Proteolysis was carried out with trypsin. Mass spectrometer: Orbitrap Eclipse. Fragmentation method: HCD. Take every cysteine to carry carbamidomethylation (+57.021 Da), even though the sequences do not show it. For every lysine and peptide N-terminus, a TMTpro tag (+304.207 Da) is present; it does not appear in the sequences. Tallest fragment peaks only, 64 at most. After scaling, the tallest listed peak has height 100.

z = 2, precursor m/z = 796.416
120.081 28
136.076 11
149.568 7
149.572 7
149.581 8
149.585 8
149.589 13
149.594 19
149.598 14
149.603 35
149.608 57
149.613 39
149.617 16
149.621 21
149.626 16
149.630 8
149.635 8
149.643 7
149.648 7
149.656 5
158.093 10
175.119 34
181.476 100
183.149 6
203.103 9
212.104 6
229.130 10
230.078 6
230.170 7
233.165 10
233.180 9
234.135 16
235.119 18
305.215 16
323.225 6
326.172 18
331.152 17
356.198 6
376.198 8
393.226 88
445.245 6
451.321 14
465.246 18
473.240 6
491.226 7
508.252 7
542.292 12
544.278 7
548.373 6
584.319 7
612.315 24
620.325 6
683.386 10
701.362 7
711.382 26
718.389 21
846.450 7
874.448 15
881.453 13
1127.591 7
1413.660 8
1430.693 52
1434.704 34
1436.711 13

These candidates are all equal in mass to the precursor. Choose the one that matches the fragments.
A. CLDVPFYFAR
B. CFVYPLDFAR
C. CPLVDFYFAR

Selected: B, CFVYPLDFAR. Matched b and y fragment ions: 4 for A, 10 for B and 4 for C.

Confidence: 99%
Fragment matches:
mz,ion
120.081,imm F
136.076,imm Y
158.093,y1-NH3
175.119,y1
229.130,y2-NH3
305.215,cleaved tag
326.172,int(PLD)
376.198,y3-NH3
393.226,y3
465.246,b1
473.240,int(PLDF)
491.226,y4-NH3
508.252,y4
544.278,int(PLDFA)
584.319,a2
612.315,b2
683.386,a3
701.362,y6-NH3
711.382,b3
718.389,y6
846.450,a4
874.448,b4
881.453,y7
1127.591,y9